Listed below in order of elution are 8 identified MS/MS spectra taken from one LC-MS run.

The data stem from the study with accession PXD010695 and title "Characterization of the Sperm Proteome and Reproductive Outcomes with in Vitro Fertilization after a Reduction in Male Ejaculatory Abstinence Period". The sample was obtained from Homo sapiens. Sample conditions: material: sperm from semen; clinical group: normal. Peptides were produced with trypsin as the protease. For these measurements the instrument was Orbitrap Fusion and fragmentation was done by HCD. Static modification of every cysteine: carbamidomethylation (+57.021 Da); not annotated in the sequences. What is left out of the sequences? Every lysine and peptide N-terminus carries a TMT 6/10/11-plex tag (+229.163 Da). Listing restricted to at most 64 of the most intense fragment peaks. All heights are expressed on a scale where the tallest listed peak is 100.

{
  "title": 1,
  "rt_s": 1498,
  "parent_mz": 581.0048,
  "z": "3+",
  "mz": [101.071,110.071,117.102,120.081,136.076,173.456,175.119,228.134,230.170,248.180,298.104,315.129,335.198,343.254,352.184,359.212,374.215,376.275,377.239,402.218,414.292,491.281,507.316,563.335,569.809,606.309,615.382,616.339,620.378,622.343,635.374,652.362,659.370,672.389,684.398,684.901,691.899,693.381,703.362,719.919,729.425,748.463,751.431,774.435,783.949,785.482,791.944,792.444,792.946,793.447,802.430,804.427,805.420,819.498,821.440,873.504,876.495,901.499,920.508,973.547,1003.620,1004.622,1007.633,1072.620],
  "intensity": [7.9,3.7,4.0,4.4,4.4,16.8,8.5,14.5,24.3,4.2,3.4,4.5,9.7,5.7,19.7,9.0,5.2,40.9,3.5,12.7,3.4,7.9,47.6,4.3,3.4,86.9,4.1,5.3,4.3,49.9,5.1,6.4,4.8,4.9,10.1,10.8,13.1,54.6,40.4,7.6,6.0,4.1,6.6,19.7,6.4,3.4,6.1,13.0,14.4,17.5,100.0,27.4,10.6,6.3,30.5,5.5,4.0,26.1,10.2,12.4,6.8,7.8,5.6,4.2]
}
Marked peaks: 175.119 y1 +R; 374.215 y3 +AQ; 616.339 y5 +LE; 729.425 y6 +L; 876.495 y7 +F; 973.547 y8 +P; 1072.620 y9 +V; 691.899 y12++ +PGR; 359.212 b1 +E; 335.198 b4++ +PGR; 563.335 b8++; 684.398 b10++ +LE; 719.919 b11++ +A; 783.949 b12++ +Q; 652.362 b4-NH3; 751.431 b5-NH3; 101.071 Q immonium; 120.081 F immonium; 230.170 intact tag; 684.901 b10++ M+1
Candidates, best first:
  EPGRVPFLLEAQR | 0.90
Modified residues: only the fixed ones; Chemical formula: C76[13C]4H130N21[15N]O21; Theoretical neutral mass: 1739.9885 Da; Matched intensity: 18%; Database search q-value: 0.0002; From protein: Nuclear pore membrane glycoprotein 210-like (NUP210L, Q5VU65); Observed mass: 1739.993 Da; Order taken from the database: P2-R4, L9-E10

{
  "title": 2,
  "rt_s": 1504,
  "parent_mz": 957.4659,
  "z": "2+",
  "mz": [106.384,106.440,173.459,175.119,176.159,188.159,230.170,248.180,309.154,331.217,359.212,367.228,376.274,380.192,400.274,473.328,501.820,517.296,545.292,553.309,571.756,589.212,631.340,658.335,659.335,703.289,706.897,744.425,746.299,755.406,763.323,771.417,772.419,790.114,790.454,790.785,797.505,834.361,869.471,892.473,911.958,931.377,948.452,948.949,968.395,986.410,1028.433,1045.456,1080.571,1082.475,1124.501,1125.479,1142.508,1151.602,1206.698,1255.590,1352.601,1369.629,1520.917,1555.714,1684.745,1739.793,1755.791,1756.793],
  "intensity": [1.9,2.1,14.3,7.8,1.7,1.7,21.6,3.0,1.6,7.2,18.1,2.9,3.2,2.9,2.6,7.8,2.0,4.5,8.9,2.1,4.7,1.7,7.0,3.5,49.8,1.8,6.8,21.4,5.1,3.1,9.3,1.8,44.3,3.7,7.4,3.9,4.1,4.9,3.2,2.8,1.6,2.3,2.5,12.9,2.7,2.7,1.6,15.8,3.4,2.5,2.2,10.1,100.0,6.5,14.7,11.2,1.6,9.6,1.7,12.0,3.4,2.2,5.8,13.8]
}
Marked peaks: 175.119 y1 +R; 763.323 y6; 834.361 y7 +A; 1045.456 y9 +PN; 1142.508 y10 +P; 571.756 y10++; 1255.590 y11 +L; 1369.629 y12 +N; 1555.714 y13 +W; 359.212 b1 +E; 545.292 b2 +W; 659.335 b3 +N; 772.419 b4 +L; 869.471 b5 +P; 1080.571 b7 +PN; 1151.602 b8 +A; 1739.793 b13; 746.299 y6-NH3; 931.377 y8-NH3; 1028.433 y9-NH3; 1124.501 y10-H2O; 1125.479 y10-NH3; 1352.601 y12-NH3; 331.217 a1; 517.296 a2; 631.340 a3; 744.425 a4; 948.452 precursor-H2O++; 948.949 precursor-NH3++; 309.154 int PPN; 380.192 int PPNA; 589.212 int PACME; 230.170 intact tag
Candidates, best first:
  EWNLPPNAPACMER | 0.99
Modified residues: only the fixed ones; Chemical formula: C80[13C]4H129N22[15N]O24S2; Theoretical neutral mass: 1912.9127 Da; Matched intensity: 76%; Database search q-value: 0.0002; From protein: Methylosome protein WDR77 (WDR77, Q9BQA1); Observed mass: 1912.917 Da; Order taken from the database: P6-N7, P9-E13

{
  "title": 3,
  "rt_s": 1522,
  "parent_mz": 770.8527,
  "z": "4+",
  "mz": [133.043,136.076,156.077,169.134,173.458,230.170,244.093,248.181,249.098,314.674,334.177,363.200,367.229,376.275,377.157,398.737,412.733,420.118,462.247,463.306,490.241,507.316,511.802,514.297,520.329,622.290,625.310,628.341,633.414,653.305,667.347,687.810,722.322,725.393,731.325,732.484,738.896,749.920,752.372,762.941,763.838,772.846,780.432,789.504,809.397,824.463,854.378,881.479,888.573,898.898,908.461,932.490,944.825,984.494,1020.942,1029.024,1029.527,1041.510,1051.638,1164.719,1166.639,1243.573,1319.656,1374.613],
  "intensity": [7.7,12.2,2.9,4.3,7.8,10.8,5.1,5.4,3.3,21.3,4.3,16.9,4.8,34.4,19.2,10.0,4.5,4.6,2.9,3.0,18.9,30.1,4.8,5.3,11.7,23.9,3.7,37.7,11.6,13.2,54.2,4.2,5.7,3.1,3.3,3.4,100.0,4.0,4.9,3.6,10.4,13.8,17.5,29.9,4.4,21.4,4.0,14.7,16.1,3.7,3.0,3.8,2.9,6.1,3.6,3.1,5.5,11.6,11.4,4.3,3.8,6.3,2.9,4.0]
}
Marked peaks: 376.275 y1 +K; 507.316 y2 +M; 667.347 y3 +C; 334.177 y3++; 780.432 y4 +L; 881.479 y5 +T; 367.229 b1 +H; 514.297 b2 +F; 628.341 b3 +N; 314.674 b3++; 725.393 b4 +P; 363.200 b4++; 824.463 b5 +V; 412.733 b5++; 984.494 b6 +C; 1041.510 b7 +G; 1243.573 b9 +SD; 622.290 b9++; 1374.613 b10 +M; 687.810 b10++; 731.325 b11++ +S; 898.898 b14++ +TYA; 722.322 b11-H2O++; 772.846 b12-H2O++; 854.378 b13-H2O++; 244.093 int NE; 420.118 int CGSD; 133.043 C(cam) immonium; 136.076 Y immonium; 230.170 intact tag
Candidates, best first:
  HFNPVCGSDMSTYANECTLCMK | 0.99
Modified residues: only the fixed ones; Chemical formula: C123[13C]8H204N32[15N]2O41S5; Theoretical neutral mass: 3079.3736 Da; Matched intensity: 54%; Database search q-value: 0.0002; From protein: Serine protease inhibitor Kazal-type 2 (SPINK2, P20155); Observed mass: 3079.382 Da; Order taken from the database: S8-D9, T12-A14, N15-C17

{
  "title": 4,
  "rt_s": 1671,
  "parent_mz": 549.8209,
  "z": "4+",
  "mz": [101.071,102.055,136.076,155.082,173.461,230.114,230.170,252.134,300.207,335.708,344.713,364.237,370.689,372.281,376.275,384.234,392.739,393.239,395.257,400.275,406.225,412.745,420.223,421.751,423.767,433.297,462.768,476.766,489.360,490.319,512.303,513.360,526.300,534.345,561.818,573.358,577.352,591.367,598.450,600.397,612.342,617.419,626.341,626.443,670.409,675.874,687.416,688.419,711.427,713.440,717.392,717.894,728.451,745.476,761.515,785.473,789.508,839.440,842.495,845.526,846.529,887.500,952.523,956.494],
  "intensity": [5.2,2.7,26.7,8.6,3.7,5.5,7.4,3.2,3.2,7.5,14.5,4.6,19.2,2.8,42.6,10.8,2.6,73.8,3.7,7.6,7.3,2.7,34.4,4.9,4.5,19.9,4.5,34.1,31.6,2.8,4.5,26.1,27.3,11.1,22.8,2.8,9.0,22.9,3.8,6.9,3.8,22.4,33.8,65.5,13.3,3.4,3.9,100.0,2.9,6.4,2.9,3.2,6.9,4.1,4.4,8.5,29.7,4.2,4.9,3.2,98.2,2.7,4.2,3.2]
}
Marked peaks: 376.275 y1 +K; 489.360 y2 +L; 617.419 y3 +Q; 745.476 y4 +Q; 846.529 y5 +T; 423.767 y5++; 370.689 b4++; 839.440 b5 +V; 420.223 b5++; 952.523 b6 +L; 476.766 b6++; 526.300 b7++ +V; 561.818 b8++ +A; 626.341 b9++ +E; 675.874 b10++ +V; 600.397 y3-NH3; 728.451 y4-NH3; 670.409 y10-H2O++; 717.392 b11-H2O++; 230.114 int TQ; 101.071 Q immonium; 102.055 E immonium; 230.170 intact tag; 717.894 b11-H2O++ M+1
Candidates, best first:
  MQHNVLVAEVTQQLK | 0.99
Modified residues: only the fixed ones; Chemical formula: C91[13C]8H168N24[15N]2O27S; Theoretical neutral mass: 2195.2502 Da; Matched intensity: 45%; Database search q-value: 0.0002; From protein: Cullin-3 (CUL3, Q13618); Observed mass: 2195.254 Da; Order taken from the database: M1-N4

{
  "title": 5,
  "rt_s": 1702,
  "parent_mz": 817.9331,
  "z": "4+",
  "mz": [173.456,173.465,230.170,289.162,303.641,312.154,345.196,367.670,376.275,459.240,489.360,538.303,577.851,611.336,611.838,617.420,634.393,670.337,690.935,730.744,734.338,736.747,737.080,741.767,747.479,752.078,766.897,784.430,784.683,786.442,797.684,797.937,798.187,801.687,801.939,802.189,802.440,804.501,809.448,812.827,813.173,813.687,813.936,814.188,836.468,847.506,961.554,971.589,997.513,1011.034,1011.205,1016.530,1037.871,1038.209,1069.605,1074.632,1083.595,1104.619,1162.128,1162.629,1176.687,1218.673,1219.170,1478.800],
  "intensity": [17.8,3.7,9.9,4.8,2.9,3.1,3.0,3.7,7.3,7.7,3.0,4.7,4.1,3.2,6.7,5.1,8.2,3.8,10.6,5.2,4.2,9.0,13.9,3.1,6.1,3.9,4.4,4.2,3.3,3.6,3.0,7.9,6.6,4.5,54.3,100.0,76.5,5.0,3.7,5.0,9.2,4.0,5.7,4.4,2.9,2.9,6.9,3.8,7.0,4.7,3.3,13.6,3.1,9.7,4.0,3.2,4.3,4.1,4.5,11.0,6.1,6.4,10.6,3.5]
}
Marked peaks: 1016.530 y8; 1104.619 y14++; 736.747 y14+++; 1162.128 y15++ +D; 1218.673 y16++ +L; 345.196 b1 +D; 734.338 b4 +M(+15.99)NQ; 670.337 b4-CH4SO; 997.513 b7-CH4SO; 801.939 precursor-CH4SO++++; 813.687 precursor-NH3++++; 230.170 intact tag; 737.080 y14+++ M+1; 802.189 precursor-CH4SO++++ M+1; 802.440 precursor-CH4SO++++ M+2; 813.936 precursor-NH3++++ M+1; 814.188 precursor-NH3++++ M+2; 1162.629 y15++ M+1; 1219.170 y16++ M+1
Candidates, best first:
  DM(+15.99)NQVLDAYENKKPFYLYTGR | 0.90
Modified residues: oxidation on M2; Chemical formula: C140[13C]12H233N32[15N]3O42S; Theoretical neutral mass: 3267.7207 Da; Matched intensity: 60%; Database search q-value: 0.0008; From protein: Tryptophan--tRNA ligase, cytoplasmic (WARS1, P23381); Observed mass: 3267.703 Da; Order taken from the database: M2-Q4, A8-K13, P14-R21

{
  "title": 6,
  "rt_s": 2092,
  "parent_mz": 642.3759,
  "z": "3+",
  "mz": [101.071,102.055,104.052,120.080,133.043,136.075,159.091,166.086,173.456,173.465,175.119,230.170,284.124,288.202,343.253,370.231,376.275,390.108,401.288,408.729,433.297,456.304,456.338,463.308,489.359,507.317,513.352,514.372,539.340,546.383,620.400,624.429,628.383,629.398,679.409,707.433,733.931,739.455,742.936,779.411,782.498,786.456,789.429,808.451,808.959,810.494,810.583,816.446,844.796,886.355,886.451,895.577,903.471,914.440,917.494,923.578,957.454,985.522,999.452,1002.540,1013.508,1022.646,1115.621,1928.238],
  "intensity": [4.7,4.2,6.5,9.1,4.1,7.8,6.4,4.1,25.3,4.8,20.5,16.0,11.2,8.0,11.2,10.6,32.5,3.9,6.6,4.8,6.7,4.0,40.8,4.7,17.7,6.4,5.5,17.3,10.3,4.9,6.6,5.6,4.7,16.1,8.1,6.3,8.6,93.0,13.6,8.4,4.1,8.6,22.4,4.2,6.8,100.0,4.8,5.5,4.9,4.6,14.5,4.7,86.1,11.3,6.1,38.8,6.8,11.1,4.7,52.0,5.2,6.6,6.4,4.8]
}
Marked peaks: 175.119 y1 +R; 288.202 y2 +L; 401.288 y3 +L; 514.372 y4 +L; 629.398 y5 +D; 789.429 y6 +C; 903.471 y7 +N; 1002.540 y8 +V; 1115.621 y9 +L; 343.253 b1 +L; 456.338 b2 +L; 624.429 b4 +PA; 739.455 b5 +D; 810.494 b6 +A; 923.578 b7 +L; 1022.646 b8 +V; 886.451 y7-NH3; 985.522 y8-NH3; 782.498 a6; 895.577 a7; 284.124 int PAD; 390.108 int NCD; 133.043 C(cam) immonium; 230.170 intact tag
Candidates, best first:
  LLPADALVNCDLLLR | 0.99
Modified residues: only the fixed ones; Chemical formula: C83[13C]4H150N21[15N]O24S; Theoretical neutral mass: 1924.1019 Da; Matched intensity: 66%; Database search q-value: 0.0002; From protein: TBC1 domain family member 4 (TBC1D4, O60343); Observed mass: 1924.106 Da; Order taken from the database: P3-A4

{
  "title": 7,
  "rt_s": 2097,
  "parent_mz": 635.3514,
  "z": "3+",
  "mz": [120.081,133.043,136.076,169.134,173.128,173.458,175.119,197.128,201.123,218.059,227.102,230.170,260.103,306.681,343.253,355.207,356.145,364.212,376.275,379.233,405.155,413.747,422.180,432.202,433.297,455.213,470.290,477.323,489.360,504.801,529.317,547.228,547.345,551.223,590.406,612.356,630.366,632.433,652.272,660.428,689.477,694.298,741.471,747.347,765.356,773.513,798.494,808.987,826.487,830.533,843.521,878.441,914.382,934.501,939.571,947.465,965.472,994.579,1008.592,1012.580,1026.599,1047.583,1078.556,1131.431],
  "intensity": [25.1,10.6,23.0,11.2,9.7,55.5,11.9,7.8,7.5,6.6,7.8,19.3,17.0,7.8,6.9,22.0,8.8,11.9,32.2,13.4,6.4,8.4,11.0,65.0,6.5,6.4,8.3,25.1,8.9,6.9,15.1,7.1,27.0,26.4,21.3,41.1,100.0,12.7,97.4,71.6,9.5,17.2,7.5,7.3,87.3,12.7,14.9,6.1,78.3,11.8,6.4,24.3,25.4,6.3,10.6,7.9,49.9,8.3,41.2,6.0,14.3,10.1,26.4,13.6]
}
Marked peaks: 175.119 y1 +R; 422.180 y3 +CS; 551.223 y4 +E; 652.272 y5 +T; 765.356 y6 +L; 878.441 y7 +L; 965.472 y8 +S; 1078.556 y9 +L; 529.317 b3 +EGL; 630.366 b4 +T; 826.487 b6 +PV; 939.571 b7 +L; 1026.599 b8 +S; 405.155 y3-NH3; 747.347 y6-H2O; 947.465 y8-H2O; 612.356 b4-H2O; 1008.592 b8-H2O; 798.494 a6; 169.134 int PV-CO; 173.128 int LS-CO; 197.128 int PV; 201.123 int LS; 133.043 C(cam) immonium; 230.170 intact tag
Candidates, best first:
  EGLTPVLSLLTECSR | 0.99
Modified residues: only the fixed ones; Chemical formula: C79[13C]4H143N20[15N]O27S; Theoretical neutral mass: 1903.0288 Da; Matched intensity: 53%; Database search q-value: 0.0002; From protein: Chaperone Ric-8B (RIC8B, Q9NVN3); Observed mass: 1903.032 Da; Order taken from the database: E1-L3, P5-V6, C13-S14

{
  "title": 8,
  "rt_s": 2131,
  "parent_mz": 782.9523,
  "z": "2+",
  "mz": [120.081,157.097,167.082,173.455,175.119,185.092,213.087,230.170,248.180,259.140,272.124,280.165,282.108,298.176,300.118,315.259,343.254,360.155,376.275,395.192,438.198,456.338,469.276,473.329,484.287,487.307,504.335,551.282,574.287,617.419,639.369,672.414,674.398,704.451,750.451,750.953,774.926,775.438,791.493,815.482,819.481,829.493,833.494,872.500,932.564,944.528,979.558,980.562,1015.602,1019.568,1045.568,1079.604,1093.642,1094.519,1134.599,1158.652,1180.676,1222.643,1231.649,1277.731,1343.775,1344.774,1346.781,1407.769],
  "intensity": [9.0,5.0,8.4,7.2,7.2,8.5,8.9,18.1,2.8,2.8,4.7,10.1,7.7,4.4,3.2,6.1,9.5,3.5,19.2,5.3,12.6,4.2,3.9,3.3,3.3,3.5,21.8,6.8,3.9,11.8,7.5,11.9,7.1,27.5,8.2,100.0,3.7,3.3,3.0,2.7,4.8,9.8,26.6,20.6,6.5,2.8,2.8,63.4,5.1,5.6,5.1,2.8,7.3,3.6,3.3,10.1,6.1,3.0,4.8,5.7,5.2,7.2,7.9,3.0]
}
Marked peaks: 175.119 y1 +R; 1222.643 y10; 343.254 b1 +I; 456.338 b2 +I; 672.414 b4 +TD; 819.481 b5 +F; 932.564 b6 +L; 1079.604 b7 +M(+15.99); 259.140 y2-NH3; 469.276 y4-NH3; 829.493 y7-CH4SO; 1045.568 y9-CH4SO; 1015.602 b7-CH4SO; 1158.652 b8-H2O; 315.259 a1; 750.953 precursor-CH4SO++; 120.081 F immonium; 230.170 intact tag
Candidates, best first:
  IITDFLM(+15.99)PLTR | 0.90
Modified residues: oxidation on M7; Chemical formula: C69[13C]4H122N15[15N]O19S; Theoretical neutral mass: 1563.8897 Da; Matched intensity: 35%; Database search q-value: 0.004; From protein: EF-hand calcium-binding domain-containing protein 6 (EFCAB6, Q5THR3); Observed mass: 1563.890 Da; Order taken from the database: T3-D4, P8-T10